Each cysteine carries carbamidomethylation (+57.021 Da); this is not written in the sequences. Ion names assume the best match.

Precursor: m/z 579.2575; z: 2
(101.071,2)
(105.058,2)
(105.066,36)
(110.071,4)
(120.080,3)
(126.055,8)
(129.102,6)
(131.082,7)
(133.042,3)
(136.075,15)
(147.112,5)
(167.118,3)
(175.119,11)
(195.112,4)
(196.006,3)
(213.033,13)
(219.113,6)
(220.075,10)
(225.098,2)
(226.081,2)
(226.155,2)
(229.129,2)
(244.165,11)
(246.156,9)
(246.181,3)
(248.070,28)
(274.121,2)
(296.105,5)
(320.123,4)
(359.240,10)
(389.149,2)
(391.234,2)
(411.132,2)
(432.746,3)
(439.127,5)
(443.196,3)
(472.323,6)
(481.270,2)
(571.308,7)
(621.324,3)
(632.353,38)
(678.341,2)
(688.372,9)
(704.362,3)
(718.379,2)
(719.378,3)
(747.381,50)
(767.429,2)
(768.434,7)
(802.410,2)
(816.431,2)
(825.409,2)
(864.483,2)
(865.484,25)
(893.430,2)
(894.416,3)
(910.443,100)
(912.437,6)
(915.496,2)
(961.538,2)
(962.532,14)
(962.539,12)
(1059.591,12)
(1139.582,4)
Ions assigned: {"133.042": "immonium C(cam)", "136.075": "immonium Y", "175.119": "y1", "220.075": "a2", "229.129": "y2-NH3", "246.156": "y2", "248.070": "b2", "274.121": "int(CI)", "359.240": "y3", "389.149": "int(DCI)", "411.132": "b3", "439.127": "int(CYD)", "472.323": "y4", "632.353": "y5", "747.381": "y6", "910.443": "y7"}
Leading candidate: SCYDCILAR - 99%
Chemical formula: C47H76N14O16S2
Theoretical neutral mass: 1156.5005 Da
Mass error: -0.1 ppm
Explained intensity: 52%
Bonds covered: 7 of 8
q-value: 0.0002
Observed mass: 1156.500 Da

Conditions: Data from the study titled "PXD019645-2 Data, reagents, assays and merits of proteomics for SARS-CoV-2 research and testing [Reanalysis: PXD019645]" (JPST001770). Enzymatic digestion was performed using trypsin. Acquisition was done on Orbitrap Fusion Lumos.